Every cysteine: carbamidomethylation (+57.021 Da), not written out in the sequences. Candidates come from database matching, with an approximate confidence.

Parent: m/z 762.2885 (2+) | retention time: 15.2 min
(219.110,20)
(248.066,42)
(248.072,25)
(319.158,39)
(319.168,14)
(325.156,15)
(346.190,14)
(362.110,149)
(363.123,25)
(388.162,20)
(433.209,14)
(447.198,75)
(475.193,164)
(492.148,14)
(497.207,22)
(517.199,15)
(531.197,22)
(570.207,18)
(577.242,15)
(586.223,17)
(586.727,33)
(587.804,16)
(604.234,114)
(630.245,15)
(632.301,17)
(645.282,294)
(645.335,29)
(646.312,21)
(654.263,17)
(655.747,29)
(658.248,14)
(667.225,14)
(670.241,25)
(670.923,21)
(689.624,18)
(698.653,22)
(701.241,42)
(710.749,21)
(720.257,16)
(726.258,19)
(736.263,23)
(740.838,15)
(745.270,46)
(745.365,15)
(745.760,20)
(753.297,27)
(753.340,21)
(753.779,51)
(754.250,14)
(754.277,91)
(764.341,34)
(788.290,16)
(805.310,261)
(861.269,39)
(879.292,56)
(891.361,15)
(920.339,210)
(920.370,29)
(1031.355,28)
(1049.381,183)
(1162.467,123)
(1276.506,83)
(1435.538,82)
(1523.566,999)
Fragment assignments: b2 = 248.07, y3 = 319.16, b3 = 362.11, internal CNI = 388.16, y4 = 433.21, a4 = 447.20, b4 = 475.19, y5-NH3 = 531.20, b5-H2O = 586.22, b5 = 604.23, y11-NH3^2 = 630.25, y6 = 645.28, prec-H2O^2 = 753.30, prec-NH3^2 = 753.78, prec-NH3^2 M+1 = 754.28, y7-NH3 = 788.29, y7 = 805.31, b7 = 879.29, y8 = 920.34, y9-H2O = 1031.36, y9 = 1049.38, y10 = 1162.47, y11 = 1276.51, prec = 1523.57
Possible peptides:
  SCNIEDCPDNN[Deamidated]GK, probability 95%
Modifications: deamidation on N11
Molecular formula: C57H90N18O27S2
Taxon: Mus musculus
Neutral mass: 1522.562 Da
Order not shown by the fragments: S1-C2, P8-D9, N11-K13

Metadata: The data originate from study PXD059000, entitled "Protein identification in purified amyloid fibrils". Sample origin: Mus musculus. Conditions of this sample: health: AL amyloidosis; material: heart; extract: purified amyloid fibrils. For digestion, trypsin was used. Which instrument? timsTOF Pro 2.